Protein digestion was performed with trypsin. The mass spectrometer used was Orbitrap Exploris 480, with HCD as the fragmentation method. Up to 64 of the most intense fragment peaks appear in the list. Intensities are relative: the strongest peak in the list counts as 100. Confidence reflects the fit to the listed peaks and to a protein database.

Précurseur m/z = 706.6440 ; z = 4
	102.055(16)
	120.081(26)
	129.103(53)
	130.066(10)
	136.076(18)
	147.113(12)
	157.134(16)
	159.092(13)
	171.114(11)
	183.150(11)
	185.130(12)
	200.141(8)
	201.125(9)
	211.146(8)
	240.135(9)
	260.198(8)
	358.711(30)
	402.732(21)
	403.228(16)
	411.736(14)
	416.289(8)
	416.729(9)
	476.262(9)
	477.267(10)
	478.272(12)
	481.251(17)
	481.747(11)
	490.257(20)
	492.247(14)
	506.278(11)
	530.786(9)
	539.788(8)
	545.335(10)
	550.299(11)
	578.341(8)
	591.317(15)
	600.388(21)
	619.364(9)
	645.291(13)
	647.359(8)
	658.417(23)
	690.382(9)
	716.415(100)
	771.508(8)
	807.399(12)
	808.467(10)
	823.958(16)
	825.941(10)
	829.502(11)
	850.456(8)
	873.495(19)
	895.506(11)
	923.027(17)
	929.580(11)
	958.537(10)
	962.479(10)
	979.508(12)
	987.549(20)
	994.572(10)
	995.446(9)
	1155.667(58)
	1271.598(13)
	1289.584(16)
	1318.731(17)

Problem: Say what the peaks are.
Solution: y1+ +K 147.113; y2+ +I 260.198; y4+ +GV 416.289; y5+ +E 545.335; y6+ +L 658.417; y7+ +I 771.508; y9+ +GT 929.580; y11+ +PE 1155.667; y11++ 578.341; y12+ +Y 1318.731; y15++ +AEK 823.958; y16++ +V 873.495; y17++ +V 923.027; y18++ +E 987.549; b7+ 850.456; b8+ +E 979.508; b8++ 490.257; b9++ +V 539.788; y1-H2O+ 129.103; b5-NH3+ 550.299; b6-NH3+ 647.359; b7-H2O++ 416.729; b8-NH3+ 962.479; b8-H2O++ 481.251; b8-NH3++ 481.747; b9-H2O++ 530.786; b14-H2O++ 825.941; a2+ 200.141; int. VA 171.114; int. AEKY 492.247; imm. E 102.055; imm. Y 136.076; imm. W 159.092

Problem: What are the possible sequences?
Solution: QVKPNPWEVVAEKYPEGTILEGVIK, probability 99%
Likely also present: EGLQNREEGFELPLMSLR, charge 3, m/z 706.70; its peaks: y4+ 506.278; y5+ 619.364; y6+ 716.415; y7+ 829.502; b11+ 1289.584